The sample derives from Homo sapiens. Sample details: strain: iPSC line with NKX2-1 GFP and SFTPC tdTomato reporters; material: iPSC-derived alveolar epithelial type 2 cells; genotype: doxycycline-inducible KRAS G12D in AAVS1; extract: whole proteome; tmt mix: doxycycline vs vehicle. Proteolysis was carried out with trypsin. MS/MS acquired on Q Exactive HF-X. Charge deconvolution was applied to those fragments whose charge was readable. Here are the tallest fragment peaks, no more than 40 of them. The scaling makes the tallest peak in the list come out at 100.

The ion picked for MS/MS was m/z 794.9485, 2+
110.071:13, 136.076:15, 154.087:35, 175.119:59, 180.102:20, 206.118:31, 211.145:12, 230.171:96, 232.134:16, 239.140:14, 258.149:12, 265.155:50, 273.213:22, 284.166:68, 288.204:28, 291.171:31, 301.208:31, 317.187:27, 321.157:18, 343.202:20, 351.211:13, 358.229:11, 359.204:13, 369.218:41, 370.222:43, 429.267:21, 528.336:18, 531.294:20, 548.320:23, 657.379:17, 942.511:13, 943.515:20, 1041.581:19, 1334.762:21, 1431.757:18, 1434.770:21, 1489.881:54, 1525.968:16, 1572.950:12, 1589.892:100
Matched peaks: y1 +R at 175.12; y4 +PLY at 548.32; b1 +[TMT6plex]-A at 301.21; b2 +G at 358.23; b3 +A at 429.27; b4 +V at 528.34; b5 +E at 657.38; b7 +K[Succinyl]G at 942.51; b8 +V at 1041.58; y2-NH3 at 321.16; a1 at 273.21; imm. Y at 136.08; tag ion at 230.17
Suggested sequence: [TMT6plex]-AGAVEK[Succinyl]GVPLYR (prob. 90%)
PTMs: a TMT 6/10/11-plex tag on the N-terminus and succinylation on K6
Calculated mass: 1587.8823 Da
Mass error: +0.1 ppm
Intensity explained: 32%
Backbone bonds with an ion: 8 of 11
Residues whose order the peaks leave open: K6-G7, P9-Y11